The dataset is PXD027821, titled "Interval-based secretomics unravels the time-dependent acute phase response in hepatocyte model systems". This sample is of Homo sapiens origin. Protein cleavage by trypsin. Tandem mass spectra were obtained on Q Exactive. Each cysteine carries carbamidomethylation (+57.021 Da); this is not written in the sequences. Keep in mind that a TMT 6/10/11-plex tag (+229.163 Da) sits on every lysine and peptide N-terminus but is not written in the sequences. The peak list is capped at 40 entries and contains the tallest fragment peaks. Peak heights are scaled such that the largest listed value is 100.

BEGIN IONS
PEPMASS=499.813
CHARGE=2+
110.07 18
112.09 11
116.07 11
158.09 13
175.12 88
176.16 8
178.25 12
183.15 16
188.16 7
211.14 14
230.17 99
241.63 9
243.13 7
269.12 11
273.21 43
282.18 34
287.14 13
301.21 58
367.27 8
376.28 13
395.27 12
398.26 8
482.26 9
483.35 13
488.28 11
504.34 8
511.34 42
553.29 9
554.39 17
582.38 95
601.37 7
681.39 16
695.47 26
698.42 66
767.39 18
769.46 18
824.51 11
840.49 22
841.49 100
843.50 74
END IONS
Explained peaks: {"y1 +R": 175.12, "y4 +ALE": 488.28, "y5 +L": 601.37, "y6 +P": 698.42, "b1 +A": 301.21, "b2 +P": 398.26, "b3 +L": 511.34, "b4 +A": 582.38, "b5 +L": 695.47, "b6 +E": 824.51, "y1-NH3": 158.09, "y2-NH3": 287.14, "y6-NH3": 681.39, "a1": 273.21, "a3": 483.35, "a4": 554.39, "int(PL-CO)": 183.15, "int(PL)": 211.14, "int(LE)": 243.13, "int(PLA)": 282.18, "int(PLAL)": 395.27, "imm. R-NH3": 112.09, "whole tag": 230.17}
Ranked matches:
1. APLALER, probability 99%
Modified residues: only the fixed ones; Elemental formula: C42[13C]4H80N11[15N]O12; Intensity explained: 67%; Backbone bonds with an ion: 6 of 6; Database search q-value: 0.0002; Organism: Homo sapiens; Order not fixed by the main ion series: none